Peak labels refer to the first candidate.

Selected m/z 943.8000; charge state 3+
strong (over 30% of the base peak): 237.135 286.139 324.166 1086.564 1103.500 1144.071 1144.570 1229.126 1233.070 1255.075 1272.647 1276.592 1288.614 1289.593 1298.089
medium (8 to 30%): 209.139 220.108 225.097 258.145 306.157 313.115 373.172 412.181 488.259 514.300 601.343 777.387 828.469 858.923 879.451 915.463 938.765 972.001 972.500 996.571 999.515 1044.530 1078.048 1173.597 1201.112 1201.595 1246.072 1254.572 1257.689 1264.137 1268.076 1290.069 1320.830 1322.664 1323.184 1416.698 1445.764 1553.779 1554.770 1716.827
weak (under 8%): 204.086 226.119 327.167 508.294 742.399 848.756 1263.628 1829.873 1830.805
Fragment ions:
| m/z | ion |
|---|---|
| 258.15 | a_3 |
| 286.14 | b_3 |
| 373.17 | b_4 |
| 412.18 | b_5-18 |
| 488.26 | y_4 |
| 601.34 | y_5 |
| 777.39 | y_13^2 |
| 828.47 | y_7 |
| 858.92 | y_14^2 |
| 915.46 | y_15^2 |
| 972.00 | y_16^2 |
| 972.50 | y_16^2 iso1 |
| 1044.53 | y_9 |
| 1078.05 | y_18-17^2 |
| 1086.56 | y_18^2 |
| 1144.07 | y_19^2 |
| 1144.57 | y_19^2 iso1 |
| 1173.60 | y_10 |
| 1229.13 | y_21^2 |
| 1263.63 | y_22-18^2 |
| 1264.14 | y_22-17^2 |
| 1272.65 | y_22^2 |
| 1288.61 | y_11 |
| 1416.70 | y_12 |
| 1553.78 | y_13 |
| 1554.77 | y_13 iso1 |
| 1716.83 | y_14 |
Candidate: DAVSGIDTQIIYHKDESENLLNQAR
Match confidence: highly likely, 90%
Alternatives: none close
PTMs: none
Formula: C120H193N35O44
Matched intensity: 48%
Cleavages seen: 15 of 24
Taxon: Homo sapiens
Observed mass: 2828.378 Da
Order taken from the database: D1-V3, G5-I6, T8-Q9, S17-E18, N19-L20, N22-R25

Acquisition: Species of origin: Homo sapiens. Conditions of this sample: material: saphenous vein tissue; clinical group: varicose vein; extract: 4 M guanidine hydrochloride extract. Fragmentation: HCD.